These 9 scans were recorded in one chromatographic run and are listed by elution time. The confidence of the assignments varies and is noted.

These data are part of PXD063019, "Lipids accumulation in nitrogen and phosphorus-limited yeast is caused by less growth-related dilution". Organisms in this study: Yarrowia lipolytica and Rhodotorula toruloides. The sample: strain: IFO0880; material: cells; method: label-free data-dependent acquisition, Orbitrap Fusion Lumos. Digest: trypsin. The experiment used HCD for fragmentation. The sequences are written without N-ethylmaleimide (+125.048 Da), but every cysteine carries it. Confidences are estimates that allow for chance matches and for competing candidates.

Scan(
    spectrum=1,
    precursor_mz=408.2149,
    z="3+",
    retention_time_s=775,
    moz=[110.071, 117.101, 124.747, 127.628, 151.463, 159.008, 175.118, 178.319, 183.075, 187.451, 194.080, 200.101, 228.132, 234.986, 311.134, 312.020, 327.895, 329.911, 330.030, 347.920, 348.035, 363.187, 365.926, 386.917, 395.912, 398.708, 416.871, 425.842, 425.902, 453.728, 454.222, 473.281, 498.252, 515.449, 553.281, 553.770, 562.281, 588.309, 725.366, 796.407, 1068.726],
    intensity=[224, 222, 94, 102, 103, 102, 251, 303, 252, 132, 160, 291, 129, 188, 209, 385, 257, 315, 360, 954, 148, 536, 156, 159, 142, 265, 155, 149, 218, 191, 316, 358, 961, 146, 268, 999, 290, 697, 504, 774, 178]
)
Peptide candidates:
1. VQAQAHDAQVR (95%)
Annotation:
ion	m/z
y(10)-NH3²⁺	553.770
y(9)²⁺	498.252
y(7)	796.407
y(5)	588.309
y(6)²⁺	363.187
y(6)	725.366
y(4)	473.281
y(8)-NH3²⁺	454.222
internal QA	200.101
y(10)²⁺	562.281
y(10)-H2O²⁺	553.281
y(7)²⁺	398.708
y(1)	175.118
Imm-H	110.071
y(8)-H2O²⁺	453.728
b(2)	228.132

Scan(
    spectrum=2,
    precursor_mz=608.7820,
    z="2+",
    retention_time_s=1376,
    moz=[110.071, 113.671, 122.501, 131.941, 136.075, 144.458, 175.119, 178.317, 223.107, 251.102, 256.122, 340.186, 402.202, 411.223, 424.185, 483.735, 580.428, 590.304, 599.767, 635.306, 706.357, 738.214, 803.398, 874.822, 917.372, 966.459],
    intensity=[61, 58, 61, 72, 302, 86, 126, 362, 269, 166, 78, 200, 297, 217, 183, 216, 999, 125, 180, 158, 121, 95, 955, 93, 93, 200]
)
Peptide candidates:
1. SYYPASSTQGR (95%)
Annotation:
ion	m/z
y(8)	803.398
Imm-Y	136.075
y(8)²⁺	402.202
a(2)	223.107
y(9)²⁺	483.735
y(9)	966.459
internal YYP	424.185
parent-H2O²⁺	599.767
b(2)	251.102
y(6)	635.306
y(1)	175.119
y(7)	706.357

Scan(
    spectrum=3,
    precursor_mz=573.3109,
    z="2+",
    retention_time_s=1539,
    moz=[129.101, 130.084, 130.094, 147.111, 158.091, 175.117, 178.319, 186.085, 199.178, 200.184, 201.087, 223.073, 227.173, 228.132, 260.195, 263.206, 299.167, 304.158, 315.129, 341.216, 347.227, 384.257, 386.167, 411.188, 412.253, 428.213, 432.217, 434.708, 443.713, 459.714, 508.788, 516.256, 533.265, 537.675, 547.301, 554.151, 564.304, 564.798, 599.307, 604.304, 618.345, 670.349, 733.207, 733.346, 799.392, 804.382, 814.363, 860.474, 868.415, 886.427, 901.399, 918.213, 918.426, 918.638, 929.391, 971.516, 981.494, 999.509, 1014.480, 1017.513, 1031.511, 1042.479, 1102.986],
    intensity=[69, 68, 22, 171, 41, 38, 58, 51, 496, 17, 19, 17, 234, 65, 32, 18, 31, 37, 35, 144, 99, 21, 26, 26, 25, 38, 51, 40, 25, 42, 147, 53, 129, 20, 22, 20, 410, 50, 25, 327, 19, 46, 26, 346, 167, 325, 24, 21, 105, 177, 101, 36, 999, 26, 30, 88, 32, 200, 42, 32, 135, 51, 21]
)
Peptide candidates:
1. EREIAAESLK (98%)
Annotation:
ion	m/z
parent-H2O²⁺	564.304
b(9)	999.509
b(8)	886.427
y(1)	147.111
b(7)	799.392
y(9)²⁺	508.788
b(8)-H2O	868.415
y(3)	347.227
a(9)	971.516
y(1)-H2O	129.101
y(1)-NH3	130.084
parent-NH3²⁺	564.798
b(6)	670.349
b(8)-H2O²⁺	434.708
y(2)	260.195
b(9)-H2O	981.494
b(5)	599.307
b(8)²⁺	443.713
y(5)	547.301
y(8)	860.474
y(6)	618.345

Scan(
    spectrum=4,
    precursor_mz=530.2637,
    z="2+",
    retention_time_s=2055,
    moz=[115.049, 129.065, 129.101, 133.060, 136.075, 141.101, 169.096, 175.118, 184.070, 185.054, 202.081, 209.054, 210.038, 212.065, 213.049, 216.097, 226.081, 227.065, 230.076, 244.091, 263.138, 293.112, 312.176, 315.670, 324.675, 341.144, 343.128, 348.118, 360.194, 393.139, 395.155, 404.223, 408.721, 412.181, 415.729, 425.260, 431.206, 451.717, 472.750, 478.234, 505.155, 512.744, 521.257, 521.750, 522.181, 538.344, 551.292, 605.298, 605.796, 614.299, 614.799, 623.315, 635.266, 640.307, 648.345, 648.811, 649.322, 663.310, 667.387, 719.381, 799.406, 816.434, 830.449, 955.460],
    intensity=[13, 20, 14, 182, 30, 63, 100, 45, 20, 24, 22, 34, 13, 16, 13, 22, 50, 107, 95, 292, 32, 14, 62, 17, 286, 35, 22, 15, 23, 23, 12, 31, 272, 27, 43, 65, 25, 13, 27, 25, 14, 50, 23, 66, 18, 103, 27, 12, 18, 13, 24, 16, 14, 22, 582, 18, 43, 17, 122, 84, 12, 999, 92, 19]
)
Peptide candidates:
1. DQPAPFTAGR (95%)
Annotation:
ion	m/z
y(8)	816.434
y(6)	648.345
b(2)	244.091
y(6)²⁺	324.675
y(8)²⁺	408.721
b(2)-NH3	227.065
internal PA	169.096
y(7)	719.381
parent-NH3²⁺	521.750
internal PA-CO	141.101
b(2)-H2O	226.081
y(1)	175.118
b(3)	341.144
y(4)	404.223
y(5)	551.292
b(4)	412.181
y(9)²⁺	472.750
y(7)²⁺	360.194
parent-H2O²⁺	521.257
a(2)	216.097
internal AG	129.065
y(6)-H2O²⁺	315.670
y(8)-NH3	799.406
b(4)-NH3	395.155

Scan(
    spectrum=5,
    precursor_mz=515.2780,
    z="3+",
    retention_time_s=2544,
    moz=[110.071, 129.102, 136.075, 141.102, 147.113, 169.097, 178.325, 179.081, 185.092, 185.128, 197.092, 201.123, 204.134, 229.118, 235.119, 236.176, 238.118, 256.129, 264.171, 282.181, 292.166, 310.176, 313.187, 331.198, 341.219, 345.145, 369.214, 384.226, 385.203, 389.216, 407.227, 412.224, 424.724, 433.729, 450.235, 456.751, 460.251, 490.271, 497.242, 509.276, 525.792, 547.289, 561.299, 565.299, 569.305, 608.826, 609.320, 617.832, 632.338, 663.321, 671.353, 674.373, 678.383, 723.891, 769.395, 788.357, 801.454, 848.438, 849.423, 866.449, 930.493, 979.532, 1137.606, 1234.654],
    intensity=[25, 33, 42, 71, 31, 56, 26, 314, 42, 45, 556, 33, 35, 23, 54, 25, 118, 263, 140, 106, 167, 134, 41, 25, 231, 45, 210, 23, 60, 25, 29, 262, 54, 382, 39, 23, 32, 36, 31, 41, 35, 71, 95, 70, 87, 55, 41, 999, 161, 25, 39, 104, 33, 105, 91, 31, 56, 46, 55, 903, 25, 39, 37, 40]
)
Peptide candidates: no reliable match

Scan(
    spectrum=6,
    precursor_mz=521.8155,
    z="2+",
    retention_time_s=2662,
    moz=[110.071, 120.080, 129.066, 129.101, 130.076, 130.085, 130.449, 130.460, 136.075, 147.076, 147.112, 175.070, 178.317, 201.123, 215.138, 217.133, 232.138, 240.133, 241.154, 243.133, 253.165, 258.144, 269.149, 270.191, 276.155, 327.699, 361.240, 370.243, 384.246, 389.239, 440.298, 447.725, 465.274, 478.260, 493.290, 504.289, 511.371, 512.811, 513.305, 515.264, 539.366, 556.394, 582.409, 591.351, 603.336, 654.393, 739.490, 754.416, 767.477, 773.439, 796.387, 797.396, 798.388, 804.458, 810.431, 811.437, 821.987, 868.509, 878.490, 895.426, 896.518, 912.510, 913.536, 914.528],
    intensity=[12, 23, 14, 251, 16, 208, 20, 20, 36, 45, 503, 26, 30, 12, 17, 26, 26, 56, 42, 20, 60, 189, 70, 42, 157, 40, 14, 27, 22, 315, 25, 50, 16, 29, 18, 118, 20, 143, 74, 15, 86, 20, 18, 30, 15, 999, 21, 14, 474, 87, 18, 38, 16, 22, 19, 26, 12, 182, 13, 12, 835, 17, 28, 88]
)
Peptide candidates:
1. LRGLVDLEK (95%)
Annotation:
ion	m/z
b(6)	654.393
b(8)	896.518
y(1)	147.112
b(7)	767.477
y(3)	389.239
y(1)-H2O	129.101
y(1)-NH3	130.085
y(2)-H2O	258.144
y(2)	276.155
parent-H2O²⁺	512.811
y(7)	773.439
b(5)	539.366
parent-NH3²⁺	513.305
b(2)-NH3	253.165
b(2)	270.191
b(6)²⁺	327.699
b(4)	440.298
b(7)²⁺	384.246
internal LE	243.133
a(5)	511.371
internal LE-CO	215.138
y(8)-NH3	912.510
y(8)²⁺	465.274
y(5)	603.336

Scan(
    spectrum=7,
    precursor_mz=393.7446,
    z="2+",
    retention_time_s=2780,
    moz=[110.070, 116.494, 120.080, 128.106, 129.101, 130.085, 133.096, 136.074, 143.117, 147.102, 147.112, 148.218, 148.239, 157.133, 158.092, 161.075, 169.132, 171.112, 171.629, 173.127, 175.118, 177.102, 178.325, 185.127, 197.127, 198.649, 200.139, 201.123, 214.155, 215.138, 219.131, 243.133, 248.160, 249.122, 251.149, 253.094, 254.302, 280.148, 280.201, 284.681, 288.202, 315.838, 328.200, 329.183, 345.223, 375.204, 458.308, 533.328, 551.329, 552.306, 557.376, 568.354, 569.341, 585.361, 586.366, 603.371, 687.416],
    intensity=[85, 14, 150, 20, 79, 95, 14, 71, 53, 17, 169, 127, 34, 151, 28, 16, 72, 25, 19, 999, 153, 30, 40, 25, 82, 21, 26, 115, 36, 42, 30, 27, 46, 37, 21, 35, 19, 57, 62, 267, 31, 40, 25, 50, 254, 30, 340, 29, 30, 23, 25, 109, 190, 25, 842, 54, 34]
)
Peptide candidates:
1. SIQLGLR (75%)
2. another sequence or form (25%)
Annotation:
ion	m/z
a(2)	173.127
y(5)	586.366
y(4)	458.308
y(3)	345.223
y(5)-NH3	569.341
y(1)	175.118
b(2)	201.123
internal LG-CO	143.117
b(3)	329.183
y(2)	288.202
y(1)-NH3	158.092
y(3)-NH3	328.200
internal LG	171.112

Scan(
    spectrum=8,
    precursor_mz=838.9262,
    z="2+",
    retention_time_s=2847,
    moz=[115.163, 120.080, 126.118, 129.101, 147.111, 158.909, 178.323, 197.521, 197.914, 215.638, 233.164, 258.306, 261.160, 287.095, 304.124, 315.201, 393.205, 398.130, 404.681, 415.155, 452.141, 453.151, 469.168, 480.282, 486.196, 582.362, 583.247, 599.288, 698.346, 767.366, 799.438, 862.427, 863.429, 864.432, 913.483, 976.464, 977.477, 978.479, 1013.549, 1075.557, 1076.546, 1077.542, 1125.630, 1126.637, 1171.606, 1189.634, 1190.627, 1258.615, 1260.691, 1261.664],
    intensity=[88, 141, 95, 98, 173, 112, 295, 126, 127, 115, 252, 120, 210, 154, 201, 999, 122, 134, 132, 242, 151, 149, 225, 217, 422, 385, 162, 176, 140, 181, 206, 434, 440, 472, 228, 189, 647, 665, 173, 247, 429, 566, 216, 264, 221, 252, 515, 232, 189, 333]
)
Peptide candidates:
1. LFGTSTTDNSAPAVPAK (85%)
2. another sequence or form (15%)
Annotation:
ion	m/z
y(3)	315.201
y(6)	582.362
a(2)	233.164
y(13)	1258.615
y(12)	1171.606
b(2)	261.160
y(1)	147.111
Imm-F	120.080
y(1)-H2O	129.101

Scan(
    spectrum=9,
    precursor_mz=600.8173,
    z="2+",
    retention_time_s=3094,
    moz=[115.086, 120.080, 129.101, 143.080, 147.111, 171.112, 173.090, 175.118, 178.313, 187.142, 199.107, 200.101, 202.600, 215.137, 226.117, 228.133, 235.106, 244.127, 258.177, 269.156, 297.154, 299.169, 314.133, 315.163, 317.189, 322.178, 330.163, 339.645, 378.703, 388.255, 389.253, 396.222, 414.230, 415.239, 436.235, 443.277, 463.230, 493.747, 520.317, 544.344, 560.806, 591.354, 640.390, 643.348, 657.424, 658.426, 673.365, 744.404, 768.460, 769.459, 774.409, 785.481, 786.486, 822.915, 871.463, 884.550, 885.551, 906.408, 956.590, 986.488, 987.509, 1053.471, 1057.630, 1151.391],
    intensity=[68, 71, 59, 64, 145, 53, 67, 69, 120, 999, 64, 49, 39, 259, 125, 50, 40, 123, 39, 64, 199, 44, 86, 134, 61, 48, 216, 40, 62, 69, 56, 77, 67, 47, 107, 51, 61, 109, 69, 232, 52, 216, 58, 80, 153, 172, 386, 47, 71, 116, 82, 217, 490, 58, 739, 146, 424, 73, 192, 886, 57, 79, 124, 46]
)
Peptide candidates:
1. TIDPTPLMGGAK (95%)
Annotation:
ion	m/z
a(2)	187.142
y(10)	986.488
y(9)	871.463
y(7)	673.365
b(2)	215.137
b(3)	330.163
y(1)	147.111
y(4)-NH3	315.163
y(10)²⁺	493.747
y(9)²⁺	436.235
internal DPT	314.133
y(8)	774.409
internal PT	199.107
y(8)-H2O²⁺	378.703
y(5)	463.230
y(1)-H2O	129.101
internal PT-CO	171.112
Probable second peptide in the scan: AATAVQLGVAAVK/2 at m/z 599.86, with b(2) 143.080, b(3) 244.127, b(5) 414.230, y(6) 544.344, y(7) 657.424, y(8) 785.481, y(9) 884.550